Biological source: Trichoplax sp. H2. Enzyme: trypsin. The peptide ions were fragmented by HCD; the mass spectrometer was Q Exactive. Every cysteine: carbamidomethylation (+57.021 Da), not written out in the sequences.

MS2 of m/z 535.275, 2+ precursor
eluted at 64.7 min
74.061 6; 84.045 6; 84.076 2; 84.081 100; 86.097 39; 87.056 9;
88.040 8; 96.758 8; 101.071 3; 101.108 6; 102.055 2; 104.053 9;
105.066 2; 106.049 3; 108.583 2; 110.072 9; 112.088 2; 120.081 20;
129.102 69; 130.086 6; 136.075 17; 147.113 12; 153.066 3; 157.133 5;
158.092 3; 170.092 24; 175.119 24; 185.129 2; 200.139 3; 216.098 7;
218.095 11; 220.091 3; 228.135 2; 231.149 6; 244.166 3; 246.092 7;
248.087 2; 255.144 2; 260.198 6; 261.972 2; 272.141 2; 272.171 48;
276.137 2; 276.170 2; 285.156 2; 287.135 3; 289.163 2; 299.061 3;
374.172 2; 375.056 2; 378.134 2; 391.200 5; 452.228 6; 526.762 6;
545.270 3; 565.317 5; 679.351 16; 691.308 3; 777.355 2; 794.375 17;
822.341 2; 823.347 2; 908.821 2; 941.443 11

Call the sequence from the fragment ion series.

The precursor ion at m/z 535.275 carries charge 2+, so its neutral mass is 1068.535 Da.

y ladder from the C-terminus, baseline water + proton = 19.018:
y1 175.119: +156.101 = R
y2 289.163: +114.044 = N
y3 452.228: +163.065 = Y
y4 565.317: +113.089 = L/I
y5 679.351: +114.034 = N
y6 794.375: +115.024 = D
y7 941.443: +147.068 = F
Whole peptide (MH+) minus the last y ion: 128.10 = K

b series, read from the N-terminus, beginning at a proton (1.007):
b2 276.170: +275.163 = a gap (could be F + K, in either order)
b3 391.200: +115.030 = D

Spectrum assigned to KFDNLYNR (calc. 1068.535 Da). Note that the steps do not separate L from I.

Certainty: confident
Peak identities: y1 (175.12); y2 (289.16); y3 (452.23); y4 (565.32); y5 (679.35); y6 (794.38); y7 (941.44); b2 (276.17); b3 (391.20); y1-NH3 (158.09); y2-NH3 (272.14); y6-NH3 (777.36); b3-NH3 (374.17); a1 (101.11); p-NH3^2 (526.76); immonium K-NH3 (84.08); immonium L/I (86.10); immonium N (87.06); immonium D (88.04); immonium R-NH3 (112.09); immonium F (120.08); immonium Y (136.08)